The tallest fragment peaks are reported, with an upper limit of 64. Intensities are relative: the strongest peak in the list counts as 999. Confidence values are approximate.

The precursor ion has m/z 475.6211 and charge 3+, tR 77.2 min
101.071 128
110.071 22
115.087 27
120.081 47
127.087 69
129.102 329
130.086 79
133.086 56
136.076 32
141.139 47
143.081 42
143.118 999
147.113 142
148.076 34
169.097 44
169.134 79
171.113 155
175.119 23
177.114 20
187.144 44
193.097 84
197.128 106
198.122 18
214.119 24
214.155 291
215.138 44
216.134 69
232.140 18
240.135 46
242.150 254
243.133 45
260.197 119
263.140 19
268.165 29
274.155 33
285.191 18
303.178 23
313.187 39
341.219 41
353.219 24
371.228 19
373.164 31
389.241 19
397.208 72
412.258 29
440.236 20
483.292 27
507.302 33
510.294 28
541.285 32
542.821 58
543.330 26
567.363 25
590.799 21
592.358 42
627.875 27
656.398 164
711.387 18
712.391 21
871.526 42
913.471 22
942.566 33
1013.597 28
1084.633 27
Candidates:
#1 [Carbamidomethyl]-IAVAAASKPAVEIK | fairly high, 85%
Mods: carbamidomethylation on the N-terminus | Mass error: +1.1 ppm | Cleavages seen: 10 of 13 | Protein match: Cellular retinoic acid-binding protein 2 (CRABP2, P29373) | Residues: 32-45 | Taxon: Homo sapiens | Precursor neutral mass: 1423.841 Da | Residues whose order the peaks leave open: S7-K8, P9-V11
Matched peaks: a1 at 143.118; y1-18 at 129.102; a2 at 214.155; b2 at 242.150; y6 at 656.398; b1 at 171.113; y1 at 147.113; y2 at 260.197; y1-17 at 130.086; internal PAVE at 397.208; internal SK at 216.134; y11^2 at 542.821; internal EI at 243.133; internal PA at 169.097; internal EI-28 at 215.138; y8 at 871.526; y12^2 at 592.358; internal AA at 143.081; b3 at 341.219; internal SKP at 313.187; y10^2 at 507.302; y9 at 942.566; b4 at 412.258; internal PAV at 268.165; b11-17^2 at 510.294; y10 at 1013.597; y13^2 at 627.875; y11 at 1084.633; b5 at 483.292; internal AA-28 at 115.087; internal AAA at 214.119; y3 at 389.241; y3-18 at 371.228; internal SK-18 at 198.122

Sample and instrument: Sample source (organism): Homo sapiens. Digestion was done with trypsin. MS instrument: Q Exactive | fragmentation: HCD.